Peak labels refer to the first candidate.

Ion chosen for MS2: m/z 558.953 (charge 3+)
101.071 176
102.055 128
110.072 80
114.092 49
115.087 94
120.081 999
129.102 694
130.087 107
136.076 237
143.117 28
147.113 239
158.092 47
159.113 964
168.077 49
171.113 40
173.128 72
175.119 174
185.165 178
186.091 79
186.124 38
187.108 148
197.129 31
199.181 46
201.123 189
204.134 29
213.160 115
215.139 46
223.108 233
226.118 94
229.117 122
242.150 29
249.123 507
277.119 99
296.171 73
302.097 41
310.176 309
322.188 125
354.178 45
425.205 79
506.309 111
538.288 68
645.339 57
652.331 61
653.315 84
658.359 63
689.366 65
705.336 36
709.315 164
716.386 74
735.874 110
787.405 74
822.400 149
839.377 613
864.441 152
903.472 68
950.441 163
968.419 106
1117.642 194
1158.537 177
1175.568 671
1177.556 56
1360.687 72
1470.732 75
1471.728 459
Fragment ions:
imm. Q: 101.071
imm. E: 102.055
imm. F: 120.081
y1-17: 158.092
a2: 159.113
y1: 175.119
int GK: 186.124
b2: 187.108
y3(2+): 226.118
int QL: 242.150
int EF-28: 249.123
int EF: 277.119
y2: 322.188
b4-18: 354.178
y10(2+): 652.331
y5: 709.315
y12-18(2+): 735.874
y6: 822.400
y9-17: 1158.537
y9: 1175.568
y11: 1360.687
y12-18: 1470.732
y12-17: 1471.728
Candidate peptides:
* SVQGKPQQLEEEFR: 99%
Mods: none
Calculated mass: 1673.8373 Da
Intensity explained: 51%
Backbone bonds with an ion: 9 of 13
Protein: EF-hand domain-containing family member C2 (Tb05.26K5.190, Q57ZX1)
Position in protein: 41-54
Taxon: Trypanosoma brucei
Neutral mass: 1673.837 Da
Stretches of unproven order: S1-V2, P6-Q8

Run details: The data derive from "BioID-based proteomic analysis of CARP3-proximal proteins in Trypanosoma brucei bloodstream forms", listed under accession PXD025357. Sample source (organism): Trypanosoma brucei. Recorded for this sample: material: cells; time: bloodstream form. Protease for the digest: trypsin. Recorded on Q Exactive. Fragment m/z values are singly charged equivalents where a charge could be assigned, and as recorded otherwise.